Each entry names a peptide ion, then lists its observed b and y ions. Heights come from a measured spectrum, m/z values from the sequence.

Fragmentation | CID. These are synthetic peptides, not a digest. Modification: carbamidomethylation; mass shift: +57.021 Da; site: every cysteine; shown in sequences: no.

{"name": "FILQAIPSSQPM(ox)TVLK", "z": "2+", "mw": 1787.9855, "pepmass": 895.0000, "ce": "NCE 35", "peaks": {"460.313": [10, "y4"], "502.302": [10, "b4"], "573.340": [100, "b5"], "686.424": [270, "b6"], "704.401": [70, "y6"], "708.382": [20, "y13^2+"], "832.460": [20, "y7"], "919.492": [10, "y8"], "957.540": [10, "b9"], "1006.524": [20, "y9"], "1085.599": [50, "b10"], "1103.577": [1000, "y10"], "1216.661": [90, "y11"], "1287.698": [40, "y12"], "1529.803": [20, "b14"]}}

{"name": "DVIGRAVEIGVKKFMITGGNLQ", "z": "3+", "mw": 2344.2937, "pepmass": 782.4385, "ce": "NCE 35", "peaks": {"260.160": [10, "y2"], "431.225": [10, "y4"], "477.274": [10, "b9^2+"], "488.246": [20, "y5"], "505.785": [40, "b10^2+"], "541.309": [20, "b5"], "554.795": [20, "y10^2+"], "555.319": [30, "b11^2+"], "589.294": [30, "y6"], "612.346": [30, "b6"], "618.842": [20, "y11^2+"], "668.376": [50, "y12^2+"], "683.414": [50, "b13^2+"], "702.378": [30, "y7"], "711.415": [80, "b7"], "753.429": [190, "y14^2+"], "756.948": [80, "b14^2+"], "817.950": [30, "y15^2+"], "822.469": [90, "b15^2+"], "833.419": [40, "y8"], "840.457": [140, "b8"], "867.485": [20, "y16^2+"], "879.011": [250, "b16^2+"], "903.003": [40, "y17^2+"], "929.535": [160, "b17^2+"], "953.541": [90, "b9"], "958.045": [90, "b18^2+"], "980.487": [20, "y9"], "981.054": [20, "y18^2+"], "986.556": [60, "b19^2+"], "1009.564": [20, "y19^2+"], "1010.563": [90, "b10"], "1043.578": [170, "b20^2+"], "1066.106": [20, "y20^2+"], "1100.120": [1000, "b21^2+"], "1108.582": [40, "y10"], "1109.631": [110, "b11"], "1237.726": [20, "b12"]}}

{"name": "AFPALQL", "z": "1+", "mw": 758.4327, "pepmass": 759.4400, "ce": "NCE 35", "peaks": {"260.160": [20, "y2"], "373.245": [30, "y3"], "387.203": [50, "b4"], "500.287": [350, "b5"], "541.334": [1000, "y5"], "628.345": [390, "b6"]}}

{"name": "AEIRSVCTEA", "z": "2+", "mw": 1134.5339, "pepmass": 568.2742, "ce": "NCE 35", "peaks": {"201.087": [80, "b2"], "219.098": [30, "y2"], "320.145": [80, "y3"], "408.705": [10, "b7^2+"], "459.229": [70, "b8^2+"], "468.234": [20, "y8^2+"], "470.272": [90, "b4"], "480.176": [150, "y4"], "523.750": [1000, "b9^2+"], "532.756": [40, "y9^2+"], "557.304": [20, "b5"], "656.373": [210, "b6"], "666.276": [40, "y6"], "816.403": [210, "b7"], "822.377": [40, "y7"], "917.451": [170, "b8"], "935.461": [50, "y8"]}}

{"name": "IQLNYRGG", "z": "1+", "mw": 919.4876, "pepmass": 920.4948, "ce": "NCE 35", "peaks": {"289.162": [10, "y3"], "355.234": [40, "b3"], "452.225": [120, "y4"], "469.277": [70, "b4"], "566.268": [30, "y5"], "632.340": [240, "b5"], "679.352": [120, "y6"], "788.441": [1000, "b6"], "807.411": [90, "y7"], "845.463": [180, "b7"]}}

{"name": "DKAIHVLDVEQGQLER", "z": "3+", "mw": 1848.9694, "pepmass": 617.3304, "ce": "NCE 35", "peaks": {"175.119": [21, "y1"], "209.126": [21, "y3^2+"], "244.129": [42, "b2"], "273.156": [21, "y4^2+"], "283.158": [42, "b5^2+"], "304.162": [146, "y2"], "315.166": [42, "b3"], "332.692": [83, "b6^2+"], "365.696": [104, "y6^2+"], "389.235": [167, "b7^2+"], "417.246": [250, "y3"], "428.250": [146, "b4"], "430.217": [62, "y7^2+"], "446.748": [438, "b8^2+"], "479.751": [62, "y8^2+"], "496.282": [333, "b9^2+"], "537.265": [62, "y9^2+"], "545.304": [167, "y4"], "560.803": [479, "b10^2+"], "565.309": [229, "b5"], "593.807": [62, "y10^2+"], "602.326": [1000, "y5"], "624.833": [188, "b11^2+"], "643.341": [62, "y11^2+"], "653.344": [146, "b12^2+"], "664.378": [188, "b6"], "711.870": [396, "y12^2+"], "717.373": [188, "b13^2+"], "730.384": [729, "y6"], "768.412": [104, "y13^2+"], "773.915": [188, "b14^2+"], "777.462": [146, "b7"], "803.931": [229, "y14^2+"], "838.436": [250, "b15^2+"], "859.427": [375, "y7"], "892.489": [167, "b8"], "958.495": [188, "y8"], "991.557": [167, "b9"], "1073.522": [167, "y9"], "1120.600": [125, "b10"], "1186.606": [83, "y10"]}}

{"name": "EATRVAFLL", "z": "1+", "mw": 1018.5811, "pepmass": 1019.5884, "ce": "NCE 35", "peaks": {"458.236": [190, "b4"], "557.304": [90, "b5"], "562.360": [10, "y5"], "628.341": [80, "b6"], "718.461": [80, "y6"], "775.410": [270, "b7"], "819.509": [100, "y7"], "888.494": [910, "b8"], "890.546": [1000, "y8"]}}

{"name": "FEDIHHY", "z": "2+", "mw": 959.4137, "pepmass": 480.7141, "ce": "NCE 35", "peaks": {"182.081": [80, "y1"], "277.118": [330, "b2"], "319.140": [150, "y2"], "342.659": [50, "y5^2+"], "390.177": [70, "b6^2+"], "392.145": [230, "b3"], "407.180": [50, "y6^2+"], "456.199": [200, "y3"], "505.229": [20, "b4"], "569.283": [150, "y4"], "642.288": [60, "b5"], "684.310": [1000, "y5"], "779.347": [110, "b6"], "813.353": [130, "y6"]}}

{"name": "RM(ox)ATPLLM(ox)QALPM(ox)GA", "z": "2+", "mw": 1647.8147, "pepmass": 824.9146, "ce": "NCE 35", "peaks": {"294.112": [20, "y3"], "304.144": [20, "b2"], "391.165": [540, "y4"], "476.229": [80, "b4"], "504.249": [70, "y5"], "573.281": [20, "b5"], "575.286": [10, "y6"], "629.836": [30, "b11^2+"], "678.362": [30, "b12^2+"], "686.365": [50, "b6"], "703.344": [40, "y7"], "751.880": [90, "b13^2+"], "780.391": [100, "b14^2+"], "799.449": [80, "b7"], "850.380": [50, "y8"], "946.485": [60, "b8"], "963.464": [30, "y9"], "1074.543": [50, "b9"], "1145.581": [120, "b10"], "1173.601": [120, "y11"], "1258.665": [1000, "b11"]}}

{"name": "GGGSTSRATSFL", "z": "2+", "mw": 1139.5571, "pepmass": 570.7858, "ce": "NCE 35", "peaks": {"259.104": [65, "b4"], "279.170": [484, "y2"], "360.151": [65, "b5"], "366.202": [210, "y3"], "388.188": [32, "b9^2+"], "391.214": [16, "y7^2+"], "431.704": [81, "b10^2+"], "441.738": [65, "y8^2+"], "447.183": [48, "b6"], "467.250": [177, "y4"], "485.254": [129, "y9^2+"], "505.239": [1000, "b11^2+"], "513.764": [242, "y10^2+"], "538.287": [387, "y5"], "542.275": [177, "y11^2+"], "603.284": [274, "b7"], "674.322": [323, "b8"], "694.388": [339, "y6"], "775.369": [823, "b9"], "781.420": [548, "y7"], "862.401": [774, "b10"], "882.468": [210, "y8"], "969.500": [32, "y9"], "1009.470": [339, "b11"], "1026.521": [16, "y10"]}}

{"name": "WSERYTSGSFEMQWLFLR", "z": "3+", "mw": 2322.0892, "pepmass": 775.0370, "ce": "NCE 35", "peaks": {"274.119": [20, "b2"], "280.135": [20, "b4^2+"], "288.203": [180, "y2"], "361.666": [50, "b5^2+"], "367.721": [30, "y5^2+"], "403.161": [50, "b3"], "412.190": [40, "b6^2+"], "431.750": [50, "y6^2+"], "435.271": [720, "y3"], "455.706": [50, "b7^2+"], "484.217": [50, "b8^2+"], "497.271": [50, "y7^2+"], "527.733": [70, "b9^2+"], "548.355": [1000, "y4"], "559.262": [130, "b4"], "561.792": [80, "y8^2+"], "601.267": [150, "b10^2+"], "635.326": [100, "y9^2+"], "665.789": [310, "b11^2+"], "678.842": [100, "y10^2+"], "707.353": [90, "y11^2+"], "722.326": [330, "b5"], "731.309": [460, "b12^2+"], "734.435": [750, "y5"], "750.869": [170, "y12^2+"], "795.338": [370, "b13^2+"], "801.393": [60, "y13^2+"], "823.373": [100, "b6"], "862.493": [350, "y6"], "882.924": [60, "y14^2+"], "888.378": [430, "b14^2+"], "910.405": [100, "b7"], "944.920": [430, "b15^2+"], "960.975": [80, "y15^2+"], "967.427": [120, "b8"], "993.534": [330, "y7"], "1018.454": [300, "b16^2+"], "1025.496": [100, "y16^2+"], "1054.459": [150, "b9"], "1069.012": [50, "y17^2+"], "1074.996": [130, "b17^2+"], "1122.576": [110, "y8"], "1201.527": [90, "b10"], "1269.645": [60, "y9"], "1330.570": [80, "b11"], "1461.610": [30, "b12"], "1589.669": [20, "b13"]}}

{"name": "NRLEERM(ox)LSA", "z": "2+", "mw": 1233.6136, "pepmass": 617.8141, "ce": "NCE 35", "peaks": {"513.278": [1000, "b4"], "573.290": [250, "b9^2+"], "642.321": [250, "b5"], "722.350": [500, "y6"]}}